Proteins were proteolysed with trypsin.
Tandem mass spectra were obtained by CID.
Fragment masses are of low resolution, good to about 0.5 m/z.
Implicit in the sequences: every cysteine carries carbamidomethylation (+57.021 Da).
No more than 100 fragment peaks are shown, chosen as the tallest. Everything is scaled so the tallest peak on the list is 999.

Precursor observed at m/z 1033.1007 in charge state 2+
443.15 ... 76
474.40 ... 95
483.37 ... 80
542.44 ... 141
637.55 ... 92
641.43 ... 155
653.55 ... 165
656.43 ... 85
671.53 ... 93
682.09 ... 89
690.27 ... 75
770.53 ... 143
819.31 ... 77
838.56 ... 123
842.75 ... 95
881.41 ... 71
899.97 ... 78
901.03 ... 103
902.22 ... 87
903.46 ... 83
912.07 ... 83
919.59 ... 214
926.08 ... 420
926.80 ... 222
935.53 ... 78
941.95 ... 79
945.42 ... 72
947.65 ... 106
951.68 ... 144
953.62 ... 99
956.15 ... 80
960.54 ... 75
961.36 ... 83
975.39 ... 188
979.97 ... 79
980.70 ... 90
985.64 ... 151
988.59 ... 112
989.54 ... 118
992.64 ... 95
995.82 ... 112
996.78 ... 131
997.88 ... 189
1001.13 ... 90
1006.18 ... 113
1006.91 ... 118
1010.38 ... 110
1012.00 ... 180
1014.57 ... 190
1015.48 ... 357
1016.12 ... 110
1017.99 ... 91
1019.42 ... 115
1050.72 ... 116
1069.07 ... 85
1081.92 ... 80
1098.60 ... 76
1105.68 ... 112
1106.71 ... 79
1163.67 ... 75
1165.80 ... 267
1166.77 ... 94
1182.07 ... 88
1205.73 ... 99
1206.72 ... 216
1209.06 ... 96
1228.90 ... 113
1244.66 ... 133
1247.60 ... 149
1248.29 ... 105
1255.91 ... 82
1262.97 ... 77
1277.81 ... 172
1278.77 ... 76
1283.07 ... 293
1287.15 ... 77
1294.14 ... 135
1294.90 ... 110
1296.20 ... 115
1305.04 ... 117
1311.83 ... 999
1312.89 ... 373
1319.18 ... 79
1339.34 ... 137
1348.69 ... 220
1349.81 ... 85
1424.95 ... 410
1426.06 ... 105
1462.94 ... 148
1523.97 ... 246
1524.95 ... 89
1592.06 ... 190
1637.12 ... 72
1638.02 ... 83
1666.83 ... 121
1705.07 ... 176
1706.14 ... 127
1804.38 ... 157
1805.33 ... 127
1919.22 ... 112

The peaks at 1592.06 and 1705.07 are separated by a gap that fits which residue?
Observed difference: 113.01. Matching residue: leucine or isoleucine (L/I). Residue mass: 113.08.

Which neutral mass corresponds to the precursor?
A neutral mass of 2064.187 Da follows from (m/z − 1.00728) × 2.

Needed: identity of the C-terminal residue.
Lysine, i.e. K.

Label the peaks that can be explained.
y_4 (474.40), y_8 (985.64), y_11 (1311.83), y_11^2 (656.43), y_12 (1424.95), y_13 (1523.97), y_14 (1637.12), y_14^2 (819.31), y_16^2 (926.08), b_5 (542.44), b_6 (641.43), b_13 (1462.94), b_14 (1592.06), b_15 (1705.07), b_17 (1919.22), b_9-H2O (947.65), y_11 iso1 (1312.89), y_12 iso1 (1426.06), y_13 iso1 (1524.95), y_14 iso1 (1638.02), b_15 iso1 (1706.14)

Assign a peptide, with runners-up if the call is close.
VDTLIVIPNDRILEIVDK, almost certain, 99%

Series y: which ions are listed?
y4, y8, y11, y12, y13, y14 and y16.

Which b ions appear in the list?
b5, b6, b13, b14, b15 and b17.

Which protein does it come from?
Cell division protein FtsZ (ftsZ, P17865), residues 158 to 175.